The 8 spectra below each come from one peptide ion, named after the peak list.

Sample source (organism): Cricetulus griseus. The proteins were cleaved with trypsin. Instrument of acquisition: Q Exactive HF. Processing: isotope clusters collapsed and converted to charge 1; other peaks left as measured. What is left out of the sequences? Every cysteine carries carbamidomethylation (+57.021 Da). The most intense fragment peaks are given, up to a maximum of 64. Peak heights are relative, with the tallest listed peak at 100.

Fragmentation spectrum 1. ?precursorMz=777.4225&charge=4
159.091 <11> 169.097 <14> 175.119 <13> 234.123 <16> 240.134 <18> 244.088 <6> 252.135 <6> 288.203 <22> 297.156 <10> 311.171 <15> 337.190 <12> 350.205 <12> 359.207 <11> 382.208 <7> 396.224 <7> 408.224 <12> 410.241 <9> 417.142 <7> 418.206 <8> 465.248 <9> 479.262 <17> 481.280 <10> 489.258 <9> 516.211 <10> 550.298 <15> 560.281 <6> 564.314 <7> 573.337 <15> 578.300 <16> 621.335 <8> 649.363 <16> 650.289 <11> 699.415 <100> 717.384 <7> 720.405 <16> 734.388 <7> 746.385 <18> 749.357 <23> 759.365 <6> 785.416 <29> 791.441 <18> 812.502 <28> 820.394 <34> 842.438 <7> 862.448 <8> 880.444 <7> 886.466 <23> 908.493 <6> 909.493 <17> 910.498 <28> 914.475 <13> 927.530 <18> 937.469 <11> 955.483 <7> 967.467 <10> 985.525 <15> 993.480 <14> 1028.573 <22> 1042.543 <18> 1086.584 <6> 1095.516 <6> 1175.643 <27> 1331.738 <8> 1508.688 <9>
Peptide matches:
* AAPAPAAAVAPPGPSAAPAPAAGVFTDIPISNIR (confidence 90%)
Measured neutral mass: 3105.661 Da
Annotated peaks:
699.42  y6
812.50  y7
910.50  y8-NH3
1175.64  y10
288.20  y2
1028.57  y9
240.13  b3
791.44  b10
927.53  y8
479.26  b6
720.41  b9
311.17  b4
550.30  b7
169.10  AP internal
175.12  y1
408.22  b5
337.19  APAP internal
297.16  PAAG internal
481.28  PAAAVA internal
410.24  PAAAV internal
465.25  PAPAAG internal
1331.74  y12
621.34  b8
396.22  PAAGV internal
252.14  PPG internal

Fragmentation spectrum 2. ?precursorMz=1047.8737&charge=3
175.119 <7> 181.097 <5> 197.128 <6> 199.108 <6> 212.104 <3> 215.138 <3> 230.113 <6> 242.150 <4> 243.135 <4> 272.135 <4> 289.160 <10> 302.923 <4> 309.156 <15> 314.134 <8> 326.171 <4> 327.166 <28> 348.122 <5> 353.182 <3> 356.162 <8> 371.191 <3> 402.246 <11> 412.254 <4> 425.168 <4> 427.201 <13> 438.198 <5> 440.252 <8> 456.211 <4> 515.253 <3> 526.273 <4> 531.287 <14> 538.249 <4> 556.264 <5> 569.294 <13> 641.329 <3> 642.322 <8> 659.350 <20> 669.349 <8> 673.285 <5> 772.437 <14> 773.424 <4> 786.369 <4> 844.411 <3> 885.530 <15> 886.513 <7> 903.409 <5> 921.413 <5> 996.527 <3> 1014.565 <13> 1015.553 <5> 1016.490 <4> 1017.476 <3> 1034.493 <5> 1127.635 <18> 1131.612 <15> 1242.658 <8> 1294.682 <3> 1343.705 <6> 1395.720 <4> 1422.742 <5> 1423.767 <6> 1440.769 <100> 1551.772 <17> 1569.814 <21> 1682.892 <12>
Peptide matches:
* VMSEMLTELVPTQIEPTDLELLQELNR (confidence 99%)
Measured neutral mass: 3140.599 Da
Annotated peaks:
1440.77  y12
327.17  PTQ internal
1569.81  y13
659.35  y5
1127.64  y9
1551.77  y13-H2O
309.16  PTQ-H2O internal
885.53  y7
772.44  y6
531.29  y4
569.29  PTQIE internal
1014.57  y8
1682.89  y14
402.25  y3
289.16  y2
314.13  PTD internal
1242.66  y10
669.35  PTDLEL internal
440.25  PTQI internal
642.32  y5-NH3
175.12  y1
197.13  VP internal
199.11  PT internal
1423.77  y12-NH3
1343.71  y11
230.11  TQ internal
556.26  PTDLE internal
348.12  MSE internal
181.10  PT-H2O internal
1034.49  b9
903.41  b8-H2O
921.41  b8
1422.74  y12-H2O
1016.49  b9-H2O
243.14  EL internal
272.14  y2-NH3
242.15  QI internal
371.19  QIE internal
353.18  QIE-H2O internal
212.10  TQ-H2O internal
215.14  LT internal
996.53  y8-H2O
641.33  y5-H2O

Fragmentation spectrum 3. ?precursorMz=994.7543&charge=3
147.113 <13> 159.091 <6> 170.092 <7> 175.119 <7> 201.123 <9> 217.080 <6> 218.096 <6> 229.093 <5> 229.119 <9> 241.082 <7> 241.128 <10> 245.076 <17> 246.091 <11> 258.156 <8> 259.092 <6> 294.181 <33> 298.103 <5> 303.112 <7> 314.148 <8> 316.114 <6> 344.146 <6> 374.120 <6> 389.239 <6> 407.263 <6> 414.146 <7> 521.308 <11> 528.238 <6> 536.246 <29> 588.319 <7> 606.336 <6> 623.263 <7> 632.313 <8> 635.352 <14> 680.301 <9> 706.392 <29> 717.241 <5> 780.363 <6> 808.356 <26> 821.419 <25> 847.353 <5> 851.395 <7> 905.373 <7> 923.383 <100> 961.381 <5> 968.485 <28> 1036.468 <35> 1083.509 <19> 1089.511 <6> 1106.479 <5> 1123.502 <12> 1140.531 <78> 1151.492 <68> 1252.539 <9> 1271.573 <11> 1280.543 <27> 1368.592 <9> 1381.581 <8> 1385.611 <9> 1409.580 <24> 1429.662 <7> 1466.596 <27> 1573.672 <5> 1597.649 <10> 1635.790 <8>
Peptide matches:
* TRYDSGQDLDEEGMNMGDFDANNIFK (confidence 99%)
Measured neutral mass: 2981.241 Da
Annotated peaks:
923.38  b8
1140.53  y10
1151.49  b10
1036.47  b9
294.18  y2
706.39  y6
536.25  b4
968.49  y8
1466.60  b13
1280.54  b11
808.36  b7
821.42  y7
1409.58  b12
1083.51  y9
245.08  DE internal
635.35  y5
147.11  y1
1123.50  y10-NH3
246.09  MN internal
1271.57  y11
521.31  y4
1597.65  b14
241.13  b2-NH3
1385.61  y12
680.30  b6
201.12  DL-CO internal
1252.54  a11
229.12  DL internal
1368.59  y12-NH3
258.16  b2
1381.58  a12
241.08  EE-H2O internal
905.37  b8-H2O
303.11  GMN internal
407.26  y3
374.12  DEE internal
316.11  EEG internal
259.09  EE internal
217.08  DE-CO internal
780.36  a7
218.10  MN-CO internal
344.15  DLD internal
298.10  EEG-H2O internal
229.09  NN internal
1573.67  y14

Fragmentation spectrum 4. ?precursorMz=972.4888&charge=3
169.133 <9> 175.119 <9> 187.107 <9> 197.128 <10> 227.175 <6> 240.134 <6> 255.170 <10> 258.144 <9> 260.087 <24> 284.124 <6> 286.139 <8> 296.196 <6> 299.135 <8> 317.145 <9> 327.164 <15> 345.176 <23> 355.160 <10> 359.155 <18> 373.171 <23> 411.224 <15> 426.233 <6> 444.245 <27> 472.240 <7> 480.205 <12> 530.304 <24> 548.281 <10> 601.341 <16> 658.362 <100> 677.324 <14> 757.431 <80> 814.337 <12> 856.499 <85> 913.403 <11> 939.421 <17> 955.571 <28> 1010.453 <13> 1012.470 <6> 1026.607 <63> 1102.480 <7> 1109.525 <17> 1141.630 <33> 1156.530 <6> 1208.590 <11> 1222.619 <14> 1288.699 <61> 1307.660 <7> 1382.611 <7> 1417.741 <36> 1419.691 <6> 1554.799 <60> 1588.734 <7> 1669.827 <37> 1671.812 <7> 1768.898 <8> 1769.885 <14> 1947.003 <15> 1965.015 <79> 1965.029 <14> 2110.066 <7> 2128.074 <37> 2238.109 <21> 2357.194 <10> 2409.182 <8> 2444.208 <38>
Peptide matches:
* VSDGISTQYPVVDHEFDAVVVGAGGAGLR (confidence 99%)
Measured neutral mass: 2914.445 Da
Annotated peaks:
658.36  y8
856.50  y10
757.43  y9
1965.02  y20
1026.61  y12
1288.70  y14
1554.80  y16
2444.21  y24
2128.07  y21
1669.83  y17
1417.74  y15
1141.63  y13
955.57  y11
444.25  a5
260.09  SDG internal
530.30  y6
373.17  SDGI internal
2238.11  y22-H2O
359.16  b4
601.34  y7
411.22  PVVD internal
1947.00  y20-H2O
677.32  PVVDHE internal
1222.62  y24 2+
480.21  STQY internal
548.28  PVVDH internal
2357.19  y23
197.13  PV internal
317.15  STQ internal
169.13  PV-CO internal
258.14  GIS internal
175.12  y1
187.11  b2
1768.90  y18
286.14  DGI internal
299.14  STQ-H2O internal
1307.66  y26 2+
472.24  b5
2110.07  y21-H2O
284.12  b3-H2O
296.20  PVV internal
240.13  GIS-H2O internal

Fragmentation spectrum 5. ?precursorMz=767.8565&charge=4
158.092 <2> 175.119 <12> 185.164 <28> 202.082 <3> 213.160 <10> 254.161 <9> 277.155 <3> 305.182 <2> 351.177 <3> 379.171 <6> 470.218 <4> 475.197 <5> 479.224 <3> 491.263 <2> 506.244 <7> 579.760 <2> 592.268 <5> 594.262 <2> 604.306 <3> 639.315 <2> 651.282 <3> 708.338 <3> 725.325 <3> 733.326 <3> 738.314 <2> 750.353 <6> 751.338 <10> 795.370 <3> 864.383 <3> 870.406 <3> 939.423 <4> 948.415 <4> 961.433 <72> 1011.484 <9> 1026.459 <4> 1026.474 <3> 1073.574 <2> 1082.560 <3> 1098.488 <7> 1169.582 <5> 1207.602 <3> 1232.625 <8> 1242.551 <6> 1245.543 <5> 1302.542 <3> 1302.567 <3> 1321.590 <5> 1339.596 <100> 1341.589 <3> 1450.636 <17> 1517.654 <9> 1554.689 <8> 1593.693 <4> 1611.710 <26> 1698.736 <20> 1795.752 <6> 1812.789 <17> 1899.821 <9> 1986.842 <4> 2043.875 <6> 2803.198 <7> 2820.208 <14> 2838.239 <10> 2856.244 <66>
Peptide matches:
* LVPRPGSGSSSGSSNSGSQPGSHPGSQSGSGER (confidence 90%)
Measured neutral mass: 3067.397 Da
Annotated peaks:
1339.60  y14
961.43  y10
2856.24  y31
185.16  a2
1611.71  y17
1698.74  y18
1812.79  y19
1450.64  y15-NH3
175.12  y1
213.16  b2
2838.24  y31-H2O
1899.82  y20
254.16  PR internal
1554.69  y16
1098.49  y11
1242.55  y13
1795.75  y19-NH3
379.17  PGSH internal
2043.88  y22
1321.59  y14-H2O
592.27  y6
1169.58  b13
1986.84  y21
1593.69  y17-H2O
864.38  y9
202.08  SN internal
1082.56  b12
725.33  y15-H2O 2+
158.09  y1-NH3

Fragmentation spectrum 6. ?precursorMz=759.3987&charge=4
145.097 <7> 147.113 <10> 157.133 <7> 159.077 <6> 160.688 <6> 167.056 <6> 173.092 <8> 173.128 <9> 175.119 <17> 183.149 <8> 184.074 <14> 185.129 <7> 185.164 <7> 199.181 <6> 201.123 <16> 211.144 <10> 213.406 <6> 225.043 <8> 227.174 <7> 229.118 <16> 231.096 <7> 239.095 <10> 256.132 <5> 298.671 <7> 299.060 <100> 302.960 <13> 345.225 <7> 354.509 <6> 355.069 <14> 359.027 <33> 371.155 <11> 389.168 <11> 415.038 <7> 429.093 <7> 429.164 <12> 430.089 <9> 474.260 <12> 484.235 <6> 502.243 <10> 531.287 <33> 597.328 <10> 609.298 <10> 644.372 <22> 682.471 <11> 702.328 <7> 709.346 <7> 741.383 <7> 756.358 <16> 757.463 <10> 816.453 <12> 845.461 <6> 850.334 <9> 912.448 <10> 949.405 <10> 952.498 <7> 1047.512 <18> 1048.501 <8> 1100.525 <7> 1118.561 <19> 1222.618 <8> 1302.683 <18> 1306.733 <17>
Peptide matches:
* SATEIIGSFLDSTSPLLAIAACTALGEIGR (confidence 90%)
Measured neutral mass: 3033.566 Da
Annotated peaks:
531.29  y5
644.37  y6
1118.56  y11
1047.51  y10
1302.68  y13
175.12  y1
474.26  y4
816.45  y8
371.16  b4-H2O
389.17  b4
502.24  b5
597.33  b6-H2O
741.38  b8-H2O
345.23  y3
484.24  b5-H2O
159.08  b2

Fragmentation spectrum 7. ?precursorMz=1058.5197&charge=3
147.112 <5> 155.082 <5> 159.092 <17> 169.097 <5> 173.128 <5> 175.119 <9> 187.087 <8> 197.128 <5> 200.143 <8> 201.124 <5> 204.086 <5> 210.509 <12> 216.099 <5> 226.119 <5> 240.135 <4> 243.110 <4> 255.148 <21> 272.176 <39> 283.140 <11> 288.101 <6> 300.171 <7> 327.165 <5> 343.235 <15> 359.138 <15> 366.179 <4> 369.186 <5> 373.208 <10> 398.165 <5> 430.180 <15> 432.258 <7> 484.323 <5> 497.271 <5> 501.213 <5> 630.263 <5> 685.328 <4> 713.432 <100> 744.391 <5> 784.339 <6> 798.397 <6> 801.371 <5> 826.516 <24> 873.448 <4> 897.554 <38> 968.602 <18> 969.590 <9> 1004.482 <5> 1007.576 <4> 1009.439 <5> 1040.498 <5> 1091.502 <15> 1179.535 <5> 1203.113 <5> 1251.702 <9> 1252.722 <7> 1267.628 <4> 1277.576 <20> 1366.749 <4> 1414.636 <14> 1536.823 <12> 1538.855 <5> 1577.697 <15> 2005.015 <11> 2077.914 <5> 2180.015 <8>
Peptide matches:
* WGWLSGNPAAEPGQDAGGGGGPWAALPALSGLR (confidence 90%)
Measured neutral mass: 3172.537 Da
Annotated peaks:
713.43  y7
272.18  WL-CO internal
897.55  y9
826.52  y8
159.09  Imm-W
1536.82  y17
2005.02  y22
283.14  NPA internal
175.12  y1
300.17  WL internal
432.26  y4
784.34  b7-NH3
398.17  PGQD internal
169.10  PA internal
801.37  b7
1040.50  b10
201.12  LS internal
173.13  LS-CO internal
155.08  PG internal
240.14  PAA internal
243.11  AGGG internal

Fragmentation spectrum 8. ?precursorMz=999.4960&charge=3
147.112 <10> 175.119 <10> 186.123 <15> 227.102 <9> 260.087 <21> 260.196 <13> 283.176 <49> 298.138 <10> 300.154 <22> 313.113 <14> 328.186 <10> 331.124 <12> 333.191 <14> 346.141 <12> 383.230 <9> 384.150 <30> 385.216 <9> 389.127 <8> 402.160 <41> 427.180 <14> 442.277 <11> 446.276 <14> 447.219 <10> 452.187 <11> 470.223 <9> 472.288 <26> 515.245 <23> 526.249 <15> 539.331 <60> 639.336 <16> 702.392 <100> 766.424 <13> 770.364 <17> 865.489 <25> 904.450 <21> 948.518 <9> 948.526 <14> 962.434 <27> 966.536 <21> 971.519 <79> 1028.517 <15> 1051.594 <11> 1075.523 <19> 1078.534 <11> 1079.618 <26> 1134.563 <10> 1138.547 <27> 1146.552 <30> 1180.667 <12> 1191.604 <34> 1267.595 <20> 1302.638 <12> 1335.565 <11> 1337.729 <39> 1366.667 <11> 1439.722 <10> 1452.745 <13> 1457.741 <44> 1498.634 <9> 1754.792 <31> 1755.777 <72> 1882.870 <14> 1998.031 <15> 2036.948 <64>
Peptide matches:
* DLRPGNIVTITCSSYQGYPEAEVLWK (confidence 90%)
Measured neutral mass: 2995.466 Da
Annotated peaks:
971.52  y8
1191.60  y10
1079.62  b10
865.49  b8
300.15  AEV internal
966.54  b9
1267.60  b23-NH3 2+
639.34  PEAEVL internal
526.25  PEAEV internal
446.28  y3
333.19  y2
427.18  PEAE internal
948.53  b9-H2O
766.42  b7
1302.64  y11-NH3
1180.67  b11
147.11  y1
298.14  PEA internal
385.22  b3